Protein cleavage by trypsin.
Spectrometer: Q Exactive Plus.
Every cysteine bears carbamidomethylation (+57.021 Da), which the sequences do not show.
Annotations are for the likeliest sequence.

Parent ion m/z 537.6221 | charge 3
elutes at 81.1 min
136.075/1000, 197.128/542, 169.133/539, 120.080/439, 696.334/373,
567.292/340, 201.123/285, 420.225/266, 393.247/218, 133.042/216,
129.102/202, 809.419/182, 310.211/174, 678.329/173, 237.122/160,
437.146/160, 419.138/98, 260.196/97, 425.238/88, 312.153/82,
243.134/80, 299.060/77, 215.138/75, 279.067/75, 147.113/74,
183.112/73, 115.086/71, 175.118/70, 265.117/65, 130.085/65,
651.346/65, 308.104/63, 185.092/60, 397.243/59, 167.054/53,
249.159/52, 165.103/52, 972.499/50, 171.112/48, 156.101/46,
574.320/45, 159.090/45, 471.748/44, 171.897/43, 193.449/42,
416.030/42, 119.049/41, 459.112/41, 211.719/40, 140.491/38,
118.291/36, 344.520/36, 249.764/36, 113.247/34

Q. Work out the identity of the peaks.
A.
147.113 y1+
260.196 y2+
420.225 y3+
567.292 y4+
696.334 y5+
809.419 y6+
425.238 b4+
129.102 y1-H2O+
130.085 y1-NH3+
678.329 y5-H2O+
201.123 a2+
397.243 a4+
169.133 internal-PV-CO
197.128 internal-PV
215.138 internal-IT
237.122 internal-TY-CO
243.134 internal-LE
265.117 internal-TY
308.104 internal-FC
310.211 internal-PVI
312.153 internal-DPV
419.138 internal-EFC-H2O
437.146 internal-EFC
574.320 internal-PVITY
120.080 immonium F
133.042 immonium C(cam)
136.075 immonium Y

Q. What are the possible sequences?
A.
  LDPVITYLEFCLK - 99%

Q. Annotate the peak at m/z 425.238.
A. Assignment for m/z 425.238: b4+, i.e. the first 4 residues (LDPV), charge 1+.

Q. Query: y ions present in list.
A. y1, y2, y3, y4, y5 and y6.